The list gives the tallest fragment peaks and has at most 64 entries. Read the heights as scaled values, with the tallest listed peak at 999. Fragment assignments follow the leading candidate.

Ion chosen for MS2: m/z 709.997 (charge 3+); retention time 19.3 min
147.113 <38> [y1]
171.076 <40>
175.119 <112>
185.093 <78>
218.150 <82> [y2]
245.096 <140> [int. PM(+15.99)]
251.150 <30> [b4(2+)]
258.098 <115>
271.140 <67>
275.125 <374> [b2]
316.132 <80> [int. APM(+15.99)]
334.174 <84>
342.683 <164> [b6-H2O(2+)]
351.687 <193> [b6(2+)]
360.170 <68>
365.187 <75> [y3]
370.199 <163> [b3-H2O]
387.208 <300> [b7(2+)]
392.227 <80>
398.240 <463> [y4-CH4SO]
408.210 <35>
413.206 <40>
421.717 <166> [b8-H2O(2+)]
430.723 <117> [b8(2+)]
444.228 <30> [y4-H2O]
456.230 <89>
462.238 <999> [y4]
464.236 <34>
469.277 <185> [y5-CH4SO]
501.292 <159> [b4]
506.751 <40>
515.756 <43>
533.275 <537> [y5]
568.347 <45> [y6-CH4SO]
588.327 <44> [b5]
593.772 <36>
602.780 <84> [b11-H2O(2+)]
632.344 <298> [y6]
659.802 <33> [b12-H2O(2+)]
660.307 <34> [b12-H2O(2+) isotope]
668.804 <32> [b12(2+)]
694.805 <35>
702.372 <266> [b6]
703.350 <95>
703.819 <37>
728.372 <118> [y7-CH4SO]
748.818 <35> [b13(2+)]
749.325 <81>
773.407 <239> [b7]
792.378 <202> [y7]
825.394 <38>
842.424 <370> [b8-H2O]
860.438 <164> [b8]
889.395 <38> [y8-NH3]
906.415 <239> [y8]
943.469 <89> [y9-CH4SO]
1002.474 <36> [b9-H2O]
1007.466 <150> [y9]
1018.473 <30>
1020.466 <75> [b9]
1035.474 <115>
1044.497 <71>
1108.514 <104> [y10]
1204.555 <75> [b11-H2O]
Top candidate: HHILSNASC(+57.02)TTNC(+57.02)VAPM(+15.99)AK
Confidence: near certain
Competing matches: none close
Mods: carbamidomethylation on C9, carbamidomethylation on C13 and oxidation on M17
Monoisotopic mass: 2126.9660 Da
Matched intensity: 83%
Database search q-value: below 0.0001
Protein: Glyceraldehyde-3-phosphate dehydrogenase A (gapA, Q0RH05)
Taxon: Frankia alni
Precursor neutral mass: 2126.969 Da
Stretches of unproven order: none

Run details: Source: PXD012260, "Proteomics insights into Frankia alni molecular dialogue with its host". Organism: Frankia alni ACN14a. Sample details: strain: ACN14a. Peptides were generated by digestion with trypsin. What were the spectra measured on? Q Exactive.